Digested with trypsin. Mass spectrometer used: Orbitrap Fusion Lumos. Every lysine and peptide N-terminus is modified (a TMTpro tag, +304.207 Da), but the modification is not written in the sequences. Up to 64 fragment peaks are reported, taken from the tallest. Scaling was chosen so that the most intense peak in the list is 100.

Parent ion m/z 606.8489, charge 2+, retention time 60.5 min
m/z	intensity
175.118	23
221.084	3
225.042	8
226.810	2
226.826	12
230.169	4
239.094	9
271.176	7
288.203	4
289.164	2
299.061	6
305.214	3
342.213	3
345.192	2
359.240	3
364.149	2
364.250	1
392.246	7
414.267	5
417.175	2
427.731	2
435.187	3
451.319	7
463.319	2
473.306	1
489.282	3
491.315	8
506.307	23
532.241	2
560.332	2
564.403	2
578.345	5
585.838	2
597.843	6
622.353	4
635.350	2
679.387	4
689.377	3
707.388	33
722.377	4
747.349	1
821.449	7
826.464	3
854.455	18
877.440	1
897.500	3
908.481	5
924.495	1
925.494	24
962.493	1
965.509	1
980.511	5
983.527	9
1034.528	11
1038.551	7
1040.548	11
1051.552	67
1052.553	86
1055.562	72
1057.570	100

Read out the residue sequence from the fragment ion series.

Precursor m/z 606.8489 at 2+ works out to 1211.683 Da neutral mass.

y ladder, read from the C-terminal end, beginning with water plus a proton (19.018):
y1 175.118: +156.100 = R
y2 288.203: +113.085 = L/I
y3 359.240: +71.037 = A
y4 506.307: +147.067 = F
y5 635.350: +129.043 = E
y6 722.377: +87.027 = S
y7 821.449: +99.072 = V
Gap between the last y ion and the whole peptide (MH+): 391.24 = S with the terminal +304.21

The b series is read from the N-terminus and starts from a proton (1.007):
b1 392.246: +391.239 = S with the terminal +304.21
b2 491.315: +99.069 = V
b3 578.345: +87.030 = S
b4 707.388: +129.043 = E
b5 854.455: +147.067 = F
b6 925.494: +71.039 = A
Delta mass, final b ion to full peptide (MH+ minus water): 269.19 = a mass that would fit L/I + R

Answer: the peptide is SVSEFALR, with calculated mass 1211.683 Da. Note that the steps do not separate L from I.

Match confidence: confident, 99%
Peak identities: 707.388 [b_4], 925.494 [b_6], 175.118 [y_1], 506.307 [y_4], 854.455 [b_5], 491.315 [b_2], 271.176 [y_2-NH3], 392.246 [b_1], 821.449 [y_7], 597.843 [precursor-H2O 2+], 578.345 [b_3], 722.377 [y_6], 288.203 [y_2], 359.240 [y_3], 342.213 [y_3-NH3], 435.187 [int(SEFA)], 689.377 [b_4-H2O], 826.464 [a_5], 305.214 [tag ion], 489.282 [y_4-NH3], 897.500 [a_6], 463.319 [a_2], 364.149 [int(SEF)], 560.332 [b_3-H2O], 635.350 [y_5], 364.250 [a_1], 473.306 [b_2-H2O]